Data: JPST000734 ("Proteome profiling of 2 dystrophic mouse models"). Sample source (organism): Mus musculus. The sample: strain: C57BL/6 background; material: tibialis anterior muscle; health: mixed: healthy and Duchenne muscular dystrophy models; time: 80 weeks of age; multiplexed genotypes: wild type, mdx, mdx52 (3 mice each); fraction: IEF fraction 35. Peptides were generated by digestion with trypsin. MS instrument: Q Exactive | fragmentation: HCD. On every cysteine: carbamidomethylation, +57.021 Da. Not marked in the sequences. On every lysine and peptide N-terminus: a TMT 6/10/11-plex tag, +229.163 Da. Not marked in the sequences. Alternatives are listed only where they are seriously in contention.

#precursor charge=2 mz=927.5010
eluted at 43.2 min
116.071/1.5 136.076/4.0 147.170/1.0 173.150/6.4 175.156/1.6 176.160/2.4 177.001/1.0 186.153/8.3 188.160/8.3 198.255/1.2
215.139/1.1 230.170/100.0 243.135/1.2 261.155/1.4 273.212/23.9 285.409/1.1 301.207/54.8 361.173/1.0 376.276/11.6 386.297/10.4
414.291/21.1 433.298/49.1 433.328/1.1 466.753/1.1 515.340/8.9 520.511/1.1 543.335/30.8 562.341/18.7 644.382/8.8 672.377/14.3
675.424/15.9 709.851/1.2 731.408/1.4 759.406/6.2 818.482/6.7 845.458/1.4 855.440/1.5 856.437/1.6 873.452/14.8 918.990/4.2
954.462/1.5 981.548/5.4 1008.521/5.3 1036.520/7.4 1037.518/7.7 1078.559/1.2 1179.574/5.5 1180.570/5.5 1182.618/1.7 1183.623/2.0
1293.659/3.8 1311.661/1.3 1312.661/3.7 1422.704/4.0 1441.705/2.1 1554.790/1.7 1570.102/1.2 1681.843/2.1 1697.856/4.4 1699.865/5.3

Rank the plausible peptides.
ALEESNYE[+14.0157]LEGK
Estimated probability: 90%

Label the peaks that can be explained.
m/z 230.170: cleaved tag
m/z 301.207: b1
m/z 433.298: y2
m/z 543.335: b3
m/z 273.212: a1
m/z 414.291: b2
m/z 562.341: y3
m/z 675.424: y4
m/z 873.452: b6
m/z 672.377: b4
m/z 376.276: y1
m/z 386.297: a2
m/z 515.340: a3
m/z 644.382: a4
m/z 1037.518: b7+i
m/z 1036.520: b7
m/z 818.482: y5
m/z 759.406: b5
m/z 1180.570: b8+i
m/z 1179.574: b8
m/z 981.548: y6
m/z 1008.521: a7
m/z 918.990: parent-NH3^2
m/z 1422.704: y10-H2O
m/z 136.076: imm Y
m/z 1293.659: y9-H2O
m/z 1183.623: y8+i
m/z 1182.618: y8
m/z 856.437: b6-H2O+i
m/z 855.440: b6-H2O
m/z 845.458: a6
m/z 1311.661: y9
m/z 1078.559: y7-NH3
m/z 243.135: int. LE
m/z 215.139: int. LE-CO

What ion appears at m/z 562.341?
m/z 562.341 corresponds to y3, i.e. the last 3 residues (EGK), charge 1+.

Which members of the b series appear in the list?
b1, b2, b3, b4, b5, b6, b7 and b8.

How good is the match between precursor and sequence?
Using the theoretical m/z of 927.4985, one obtains an error of +2.7 ppm.

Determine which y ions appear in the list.
y1, y2, y3, y4, y5, y6, y8 and y9.